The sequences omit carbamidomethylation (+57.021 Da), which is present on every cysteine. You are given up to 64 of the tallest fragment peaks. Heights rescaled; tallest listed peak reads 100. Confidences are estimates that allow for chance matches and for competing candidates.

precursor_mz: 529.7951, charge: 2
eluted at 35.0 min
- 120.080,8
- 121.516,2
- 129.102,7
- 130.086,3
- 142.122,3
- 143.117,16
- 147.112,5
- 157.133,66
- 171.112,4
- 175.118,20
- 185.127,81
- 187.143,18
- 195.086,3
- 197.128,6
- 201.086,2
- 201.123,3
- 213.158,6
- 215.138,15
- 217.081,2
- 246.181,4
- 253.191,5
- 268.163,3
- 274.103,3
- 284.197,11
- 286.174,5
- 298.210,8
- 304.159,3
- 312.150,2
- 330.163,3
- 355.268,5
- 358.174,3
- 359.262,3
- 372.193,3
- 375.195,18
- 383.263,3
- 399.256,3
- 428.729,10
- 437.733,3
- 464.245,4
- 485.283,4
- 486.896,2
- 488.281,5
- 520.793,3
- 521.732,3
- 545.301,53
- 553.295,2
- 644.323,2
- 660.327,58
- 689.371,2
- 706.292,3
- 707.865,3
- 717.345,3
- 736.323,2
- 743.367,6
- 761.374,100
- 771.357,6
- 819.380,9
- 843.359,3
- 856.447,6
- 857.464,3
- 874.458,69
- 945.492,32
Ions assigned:
- 143.117: int GI-CO
- 157.133: a2+
- 171.112: int GI
- 175.118: y1+
- 185.127: b2+
- 187.143: int LT-CO
- 197.128: int LT-H2O
- 201.086: int AE
- 215.138: int LT
- 217.081: int TD
- 268.163: int ALT-H2O
- 274.103: int TDG
- 286.174: int ALT
- 298.210: b3+
- 304.159: y2+
- 330.163: int LTD
- 375.195: y3+
- 399.256: b4+
- 428.729: y8-H2O++
- 437.733: y8++
- 464.245: y9-H2O++
- 488.281: y4+
- 545.301: y5+
- 553.295: b6-H2O+
- 660.327: y6+
- 743.367: y7-H2O+
- 761.374: y7+
- 856.447: y8-H2O+
- 874.458: y8+
- 945.492: y9+
Best hit: LALTDGIAER
P(correct): 99%
Modified residues: none; Chemical formula: C45H79N13O16; Monoisotopic mass: 1057.5768 Da; Explained intensity: 83%; Bonds covered: 9 of 9; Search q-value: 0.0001; Taxon: Caenorhabditis elegans; Order taken from the database: none

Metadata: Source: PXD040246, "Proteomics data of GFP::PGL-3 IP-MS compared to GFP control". The biological material was derived from Caenorhabditis elegans. Sample conditions: material: embryos; treatment: heat stress (26 °C); extract: GFP-Trap immunoprecipitation. Proteins were digested with trypsin. These are HCD spectra acquired on Orbitrap Exploris 480.